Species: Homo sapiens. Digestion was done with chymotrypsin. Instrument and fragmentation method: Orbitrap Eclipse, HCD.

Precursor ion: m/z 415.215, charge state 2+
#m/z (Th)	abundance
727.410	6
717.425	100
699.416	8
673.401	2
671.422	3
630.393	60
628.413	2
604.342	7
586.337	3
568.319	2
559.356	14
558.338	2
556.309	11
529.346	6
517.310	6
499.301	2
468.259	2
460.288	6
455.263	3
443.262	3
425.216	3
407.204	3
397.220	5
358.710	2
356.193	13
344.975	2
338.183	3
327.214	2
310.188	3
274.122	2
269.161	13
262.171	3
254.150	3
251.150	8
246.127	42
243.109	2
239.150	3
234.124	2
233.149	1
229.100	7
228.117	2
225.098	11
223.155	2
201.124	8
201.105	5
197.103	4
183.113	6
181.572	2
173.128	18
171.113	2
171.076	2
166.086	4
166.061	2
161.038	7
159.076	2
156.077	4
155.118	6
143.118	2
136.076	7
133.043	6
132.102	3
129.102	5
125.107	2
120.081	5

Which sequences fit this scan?
C(cam)ITVSHL - confident

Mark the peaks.
y1+ at 132.102; a1+ at 133.043; a2+ at 246.127; y2-H2O+ at 251.150; y2+ at 269.161; b2+ at 274.122; y3-H2O+ at 338.183; y3+ at 356.193; y4+ at 455.263; y5+ at 556.309

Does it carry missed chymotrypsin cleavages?
Zero.

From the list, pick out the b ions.
b2.